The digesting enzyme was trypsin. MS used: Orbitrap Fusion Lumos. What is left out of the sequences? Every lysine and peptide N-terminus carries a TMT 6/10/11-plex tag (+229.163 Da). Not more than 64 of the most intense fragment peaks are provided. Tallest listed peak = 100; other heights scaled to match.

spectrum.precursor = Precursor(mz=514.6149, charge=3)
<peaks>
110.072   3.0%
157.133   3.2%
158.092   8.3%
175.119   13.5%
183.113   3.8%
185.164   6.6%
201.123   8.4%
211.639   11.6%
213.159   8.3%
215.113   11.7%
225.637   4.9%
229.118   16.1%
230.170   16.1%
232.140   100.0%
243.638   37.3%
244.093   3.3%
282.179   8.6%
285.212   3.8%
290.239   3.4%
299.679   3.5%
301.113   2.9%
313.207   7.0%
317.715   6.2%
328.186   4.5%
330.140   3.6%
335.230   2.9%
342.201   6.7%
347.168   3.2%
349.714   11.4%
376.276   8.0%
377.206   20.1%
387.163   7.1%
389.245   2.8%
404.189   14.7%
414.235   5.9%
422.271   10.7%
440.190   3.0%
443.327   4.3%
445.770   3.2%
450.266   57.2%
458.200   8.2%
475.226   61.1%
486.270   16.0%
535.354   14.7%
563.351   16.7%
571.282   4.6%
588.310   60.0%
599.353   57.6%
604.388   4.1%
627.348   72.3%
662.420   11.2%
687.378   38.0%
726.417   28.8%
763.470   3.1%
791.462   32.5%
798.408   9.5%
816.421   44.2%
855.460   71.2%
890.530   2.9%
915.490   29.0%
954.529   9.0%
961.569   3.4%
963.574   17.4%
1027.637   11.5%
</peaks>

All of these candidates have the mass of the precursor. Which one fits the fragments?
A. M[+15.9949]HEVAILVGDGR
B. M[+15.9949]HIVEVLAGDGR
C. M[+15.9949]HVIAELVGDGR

B, sequence M[+15.9949]HIVEVLAGDGR.

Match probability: 99%
Interpreted peaks: 175.119: y1, 232.140: y2, 347.168: y3, 404.189: y4, 475.226: y5, 588.310: y6, 687.378: y7, 816.421: y8, 915.490: y9, 377.206: b1, 627.348: b3, 726.417: b4, 855.460: b5, 954.529: b6, 158.092: y1-NH3, 215.113: y2-NH3, 330.140: y3-NH3, 387.163: y4-NH3, 458.200: y5-NH3, 571.282: y6-NH3, 798.408: y8-H2O, 450.266: b2-CH4SO, 563.351: b3-CH4SO, 662.420: b4-CH4SO, 791.462: b5-CH4SO, 890.530: b6-CH4SO, 486.270: a2, 599.353: a3, 185.164: int. IV-CO, 201.123: int. VE-CO, 213.159: int. IV, 229.118: int. VE, 244.093: int. AGD, 301.113: int. AGDG, 328.186: int. VEV, 342.201: int. IVE, 110.072: imm. H, 230.170: whole tag